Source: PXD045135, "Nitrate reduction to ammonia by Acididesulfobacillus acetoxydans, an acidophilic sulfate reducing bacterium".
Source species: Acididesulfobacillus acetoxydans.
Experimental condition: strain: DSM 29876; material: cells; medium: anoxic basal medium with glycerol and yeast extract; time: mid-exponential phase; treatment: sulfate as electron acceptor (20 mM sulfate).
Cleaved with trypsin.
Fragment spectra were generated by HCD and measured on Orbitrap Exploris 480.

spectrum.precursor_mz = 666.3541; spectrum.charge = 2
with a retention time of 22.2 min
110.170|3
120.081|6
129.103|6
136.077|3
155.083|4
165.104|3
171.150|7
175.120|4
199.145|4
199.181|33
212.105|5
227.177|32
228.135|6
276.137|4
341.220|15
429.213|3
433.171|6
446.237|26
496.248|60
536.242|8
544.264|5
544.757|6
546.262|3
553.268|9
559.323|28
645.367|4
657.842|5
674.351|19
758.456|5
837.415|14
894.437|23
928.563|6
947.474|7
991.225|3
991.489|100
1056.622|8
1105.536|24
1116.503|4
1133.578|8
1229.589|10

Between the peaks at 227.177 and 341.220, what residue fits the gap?
The spacing comes out at 114.043. That corresponds to asparagine (N), residue mass 114.043.

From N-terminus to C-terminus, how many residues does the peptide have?
It has 12 residues.

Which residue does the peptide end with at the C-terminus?
That is arginine (R).

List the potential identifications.
- ILNPGYDLPSSR, probability 0.99

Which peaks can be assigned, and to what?
y9 at 991.49 | y9++ at 496.25 | a2 at 199.18 | b2 at 227.18 | y5 at 559.32 | y4 at 446.24 | y10 at 1105.54 | y8 at 894.44 | y6 at 674.35 | b3 at 341.22 | y7 at 837.42 | y10++ at 553.27 | internal LN at 228.14 | y10-NH3++ at 544.76 | internal PGYD at 433.17 | precursor-NH3++ at 657.84 | internal NP at 212.11 | y10-H2O++ at 544.26 | y1 at 175.12 | internal PG at 155.08 | internal PGYDL at 546.26 | Y immonium at 136.08 | y4-NH3 at 429.21

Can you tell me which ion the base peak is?
Identity of m/z 991.489: y9 - the last 9 residues (PGYDLPSSR), charge 1+.